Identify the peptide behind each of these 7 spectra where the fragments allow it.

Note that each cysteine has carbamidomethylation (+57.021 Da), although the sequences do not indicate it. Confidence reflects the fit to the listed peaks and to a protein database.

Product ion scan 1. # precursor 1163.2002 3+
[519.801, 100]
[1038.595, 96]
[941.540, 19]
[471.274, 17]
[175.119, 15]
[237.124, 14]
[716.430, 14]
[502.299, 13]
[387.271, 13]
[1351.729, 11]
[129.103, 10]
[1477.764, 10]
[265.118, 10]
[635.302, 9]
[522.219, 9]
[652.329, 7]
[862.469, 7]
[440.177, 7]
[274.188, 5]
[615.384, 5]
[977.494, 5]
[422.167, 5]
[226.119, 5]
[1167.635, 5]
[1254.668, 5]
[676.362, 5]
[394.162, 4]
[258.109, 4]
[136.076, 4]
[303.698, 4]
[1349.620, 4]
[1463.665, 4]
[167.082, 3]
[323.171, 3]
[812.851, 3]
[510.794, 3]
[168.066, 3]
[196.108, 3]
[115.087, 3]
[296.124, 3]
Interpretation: not identified

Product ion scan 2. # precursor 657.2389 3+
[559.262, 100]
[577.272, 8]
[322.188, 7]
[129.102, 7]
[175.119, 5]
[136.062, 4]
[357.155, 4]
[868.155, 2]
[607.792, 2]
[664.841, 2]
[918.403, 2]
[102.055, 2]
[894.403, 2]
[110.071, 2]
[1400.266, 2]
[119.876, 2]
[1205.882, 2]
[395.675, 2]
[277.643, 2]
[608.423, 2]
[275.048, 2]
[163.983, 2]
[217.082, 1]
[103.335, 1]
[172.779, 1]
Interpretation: unknown

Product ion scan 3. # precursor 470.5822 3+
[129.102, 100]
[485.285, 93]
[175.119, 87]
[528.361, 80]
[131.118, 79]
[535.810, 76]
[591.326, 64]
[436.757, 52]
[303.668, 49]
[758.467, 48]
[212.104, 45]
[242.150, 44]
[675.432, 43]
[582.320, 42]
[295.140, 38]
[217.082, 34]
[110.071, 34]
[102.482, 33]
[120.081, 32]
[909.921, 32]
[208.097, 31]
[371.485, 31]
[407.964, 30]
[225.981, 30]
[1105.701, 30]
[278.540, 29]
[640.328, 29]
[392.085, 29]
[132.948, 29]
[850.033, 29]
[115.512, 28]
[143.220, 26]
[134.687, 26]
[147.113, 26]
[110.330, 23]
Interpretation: LQTPNT(ph)FPKRK [98%]
Matched intensity: 41%; Protein match: Nucleolar and coiled-body phosphoprotein 1 (NOLC1, Q14978); Position in protein: 605-615
Annotated peaks:
120.081 imm(F)
129.102 y1-H2O
147.113 y1
242.150 b2
436.757 y7-H3PO4++
485.285 y8-H3PO4++
528.361 y4
535.810 y9-H3PO4++
640.328 y10-NH3++
675.432 y5
758.467 y6-H3PO4

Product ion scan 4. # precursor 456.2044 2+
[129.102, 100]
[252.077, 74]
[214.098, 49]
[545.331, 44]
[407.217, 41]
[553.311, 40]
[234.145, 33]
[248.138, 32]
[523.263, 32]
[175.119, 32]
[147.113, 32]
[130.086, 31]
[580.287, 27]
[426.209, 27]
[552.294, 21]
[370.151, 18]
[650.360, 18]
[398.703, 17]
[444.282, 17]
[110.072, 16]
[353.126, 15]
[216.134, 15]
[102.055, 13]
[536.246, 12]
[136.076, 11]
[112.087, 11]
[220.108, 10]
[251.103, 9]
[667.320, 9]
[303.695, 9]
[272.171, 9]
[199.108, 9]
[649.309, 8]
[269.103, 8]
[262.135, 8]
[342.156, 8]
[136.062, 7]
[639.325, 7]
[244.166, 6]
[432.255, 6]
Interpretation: no peptide assigned

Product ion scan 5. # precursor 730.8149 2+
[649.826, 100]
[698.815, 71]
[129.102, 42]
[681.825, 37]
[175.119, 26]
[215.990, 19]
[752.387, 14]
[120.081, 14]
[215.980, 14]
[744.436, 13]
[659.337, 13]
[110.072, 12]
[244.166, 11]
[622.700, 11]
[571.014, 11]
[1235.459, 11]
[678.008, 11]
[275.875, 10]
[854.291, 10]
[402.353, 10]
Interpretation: unassigned

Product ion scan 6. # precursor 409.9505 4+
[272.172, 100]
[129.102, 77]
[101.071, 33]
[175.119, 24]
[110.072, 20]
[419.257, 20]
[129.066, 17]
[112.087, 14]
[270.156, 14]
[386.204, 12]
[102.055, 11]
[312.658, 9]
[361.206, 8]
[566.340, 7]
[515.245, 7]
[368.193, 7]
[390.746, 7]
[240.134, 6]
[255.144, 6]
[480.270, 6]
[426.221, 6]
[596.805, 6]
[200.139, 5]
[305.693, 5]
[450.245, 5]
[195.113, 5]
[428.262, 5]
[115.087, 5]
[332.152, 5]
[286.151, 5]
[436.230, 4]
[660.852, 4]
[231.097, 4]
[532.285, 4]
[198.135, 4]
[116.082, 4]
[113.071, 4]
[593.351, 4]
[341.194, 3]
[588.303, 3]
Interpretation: no confident match

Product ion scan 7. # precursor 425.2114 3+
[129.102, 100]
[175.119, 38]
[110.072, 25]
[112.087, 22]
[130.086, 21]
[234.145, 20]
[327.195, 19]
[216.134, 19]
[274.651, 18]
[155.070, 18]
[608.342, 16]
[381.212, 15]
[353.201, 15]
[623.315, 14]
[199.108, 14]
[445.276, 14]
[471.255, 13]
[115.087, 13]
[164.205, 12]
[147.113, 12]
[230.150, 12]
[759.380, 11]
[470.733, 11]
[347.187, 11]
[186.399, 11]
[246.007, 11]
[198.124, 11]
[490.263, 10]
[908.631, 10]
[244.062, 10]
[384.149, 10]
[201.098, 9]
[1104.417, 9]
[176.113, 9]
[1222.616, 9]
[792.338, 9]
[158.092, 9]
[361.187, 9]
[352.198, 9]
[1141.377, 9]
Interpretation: KGPSTPYT(ph)KSK [90%]; else KGPSTPYTKS(ph)K [5%]
Same sequence; the site is what is uncertain.
Matched intensity: 37%; Protein match: SWI/SNF complex subunit SMARCC2 (SMARCC2, Q8TAQ2); Position in protein: 318-328
Annotated peaks (best match):
129.102 y1-H2O
130.086 y1-NH3
147.113 y1
216.134 y2-H2O
234.145 y2
352.198 b4-H2O
353.201 y6-H3PO4++
445.276 y4-H3PO4
471.255 b5
608.342 y5-H3PO4

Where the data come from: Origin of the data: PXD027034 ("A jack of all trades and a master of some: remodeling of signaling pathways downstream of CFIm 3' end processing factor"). The sample material stems from Homo sapiens. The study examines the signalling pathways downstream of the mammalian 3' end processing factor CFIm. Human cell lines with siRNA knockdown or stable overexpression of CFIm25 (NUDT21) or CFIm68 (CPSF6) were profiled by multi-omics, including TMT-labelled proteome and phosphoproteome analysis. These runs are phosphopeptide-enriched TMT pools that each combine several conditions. Analysis was carried out on Q Exactive HF.